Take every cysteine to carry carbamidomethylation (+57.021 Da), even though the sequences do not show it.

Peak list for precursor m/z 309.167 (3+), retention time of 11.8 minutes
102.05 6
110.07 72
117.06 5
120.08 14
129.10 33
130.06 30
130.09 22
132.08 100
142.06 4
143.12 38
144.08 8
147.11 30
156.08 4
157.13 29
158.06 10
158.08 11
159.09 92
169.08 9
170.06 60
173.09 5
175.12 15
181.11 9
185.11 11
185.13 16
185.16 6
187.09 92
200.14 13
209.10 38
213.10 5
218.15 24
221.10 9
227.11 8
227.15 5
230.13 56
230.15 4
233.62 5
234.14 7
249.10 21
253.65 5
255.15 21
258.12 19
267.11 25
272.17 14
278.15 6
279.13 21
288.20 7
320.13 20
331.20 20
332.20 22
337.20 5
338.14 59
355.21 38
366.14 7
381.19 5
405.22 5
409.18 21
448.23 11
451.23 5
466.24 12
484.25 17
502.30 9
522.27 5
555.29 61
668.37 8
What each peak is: y1 +K = 147.11 | y2 +A = 218.15 | y3 +H = 355.21 | y4 +E = 484.25 | y5 +A = 555.29 | y5^2+ = 278.15 | y6 +L = 668.37 | b2 +AW = 258.12 | y1-H2O = 129.10 | y1-NH3 = 130.09 | y3-H2O = 337.20 | y4-H2O = 466.24 | y4-H2O^2+ = 233.62 | b7-H2O^2+ = 381.19 | a2 = 230.13 | internal-AEH-H2O = 320.13 | internal-AEH = 338.14 | internal-AEHA = 409.18 | internal-LAEH = 451.23 | Imm-E = 102.05 | Imm-H = 110.07 | Imm-W = 159.09
Peptide call: AWLAEHAK 99%
Formula: C43H64N12O11
Calculated mass: 924.4818 Da
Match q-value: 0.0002
Order taken from the database: A1-W2

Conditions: Enzyme used for proteolysis: trypsin. Precursors were fragmented using HCD; instrument: Q Exactive HF.